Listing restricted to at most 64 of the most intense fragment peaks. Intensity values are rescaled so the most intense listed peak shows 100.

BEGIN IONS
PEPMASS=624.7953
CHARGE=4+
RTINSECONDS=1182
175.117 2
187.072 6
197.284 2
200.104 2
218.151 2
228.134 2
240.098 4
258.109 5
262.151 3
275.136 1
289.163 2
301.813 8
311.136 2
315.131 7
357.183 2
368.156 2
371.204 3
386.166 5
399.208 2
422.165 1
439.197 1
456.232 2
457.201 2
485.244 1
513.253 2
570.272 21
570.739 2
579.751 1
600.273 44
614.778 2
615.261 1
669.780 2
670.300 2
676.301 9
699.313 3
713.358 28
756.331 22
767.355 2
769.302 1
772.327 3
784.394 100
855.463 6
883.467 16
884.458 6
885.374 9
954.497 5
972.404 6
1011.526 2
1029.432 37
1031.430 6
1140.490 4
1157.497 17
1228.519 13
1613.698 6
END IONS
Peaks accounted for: 175.12: y1; 262.15: y2; 399.21: y3; 456.23: y4; 513.25: y5; 570.27: y6; 699.31: y7; 756.33: y8; 885.37: y9; 972.40: y10; 1029.43: y11; 1157.50: y12; 1228.52: y13; 614.78: y13(2+); 1613.70: y17; 371.20: b3; 485.24: b4; 600.27: b5; 713.36: b6; 357.18: b6(2+); 784.39: b7; 883.47: b8; 954.50: b9; 1011.53: b10; 439.20: y4-NH3; 570.74: y12-NH3(2+); 669.78: y14-H2O(2+); 767.36: b7-NH3; 855.46: a8; 187.07: internal GE; 200.10: internal QA; 228.13: internal VAG; 240.10: internal EQ-H2O; 258.11: internal EQ; 315.13: internal GEQ; 386.17: internal AGEQ; 457.20: internal EQAQ
Top candidate: RVDNDLAVAGEQAQGSEGEGGGHSR
P(correct): 0.99
Other candidates: none in contention
Mods: none
Chemical formula: C98H158N36O41
Precursor mass error: +5.4 ppm
Bonds covered: 21 of 24
Protein: Beta-lactamase-related domain-containing protein (SMACR_00017, A0A8S8ZJY4)
Protein positions: 359-383
Neutral mass: 2495.152 Da
Stretches of unproven order: R1-D3, E11-Q12

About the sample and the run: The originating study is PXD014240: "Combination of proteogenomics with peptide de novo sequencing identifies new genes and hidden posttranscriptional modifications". This one is from Sordaria macrospora. Sample details: strain: R19027 (wild type); genotype: wild type; genome: PRJNA391581; material: mycelium; time: 7 days; medium: BMM liquid medium; method: trypsin digestion, pH 8. enzyme=trypsin.